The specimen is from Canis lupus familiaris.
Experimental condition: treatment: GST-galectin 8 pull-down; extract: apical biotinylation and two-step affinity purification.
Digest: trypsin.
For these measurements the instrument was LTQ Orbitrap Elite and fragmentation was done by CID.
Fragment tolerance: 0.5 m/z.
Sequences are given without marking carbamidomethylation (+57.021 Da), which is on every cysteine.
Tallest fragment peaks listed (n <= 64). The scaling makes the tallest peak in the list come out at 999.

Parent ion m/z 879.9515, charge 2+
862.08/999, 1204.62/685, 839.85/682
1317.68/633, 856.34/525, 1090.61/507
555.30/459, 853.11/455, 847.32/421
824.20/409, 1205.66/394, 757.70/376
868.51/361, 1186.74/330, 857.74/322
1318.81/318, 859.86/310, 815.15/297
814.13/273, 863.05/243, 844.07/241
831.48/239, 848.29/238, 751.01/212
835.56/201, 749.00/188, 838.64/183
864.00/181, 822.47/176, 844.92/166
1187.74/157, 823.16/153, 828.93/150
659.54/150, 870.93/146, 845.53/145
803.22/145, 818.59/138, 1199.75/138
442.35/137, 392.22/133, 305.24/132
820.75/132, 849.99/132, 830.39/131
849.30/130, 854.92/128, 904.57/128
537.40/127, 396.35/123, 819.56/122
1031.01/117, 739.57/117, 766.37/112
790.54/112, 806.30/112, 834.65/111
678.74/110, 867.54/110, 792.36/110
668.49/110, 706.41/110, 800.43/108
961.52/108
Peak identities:
- 305.24: y3 +TGK
- 392.22: y4 +S
- 668.49: y6 +IY
- 856.34: y8 +ST
- 1090.61: y10 +SM(ox)
- 1317.68: y12 +LN
- 659.54: y12 2+
- 766.37: y14 2+ +TI
- 442.35: b4
- 537.40: b5-H2O
- 739.57: b7-NH3
- 555.30: y5 or b5
- 1204.62: y11 or b11
- 870.93: p-H2O 2+
- 1318.81: y12 iso1
Proposed peptide: LNTILNSM(ox)STIYSTGK
Estimated confidence: 0.99
Molecular formula: C75H127N19O27S; Theoretical neutral mass: 1757.8870 Da; Bonds covered: 7 of 15; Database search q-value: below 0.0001; Observed mass: 1757.888 Da; Residues whose order the peaks leave open: L1-N2, T3-I4, L5-N6, S7-M8, S9-T10, I11-Y12, T14-K16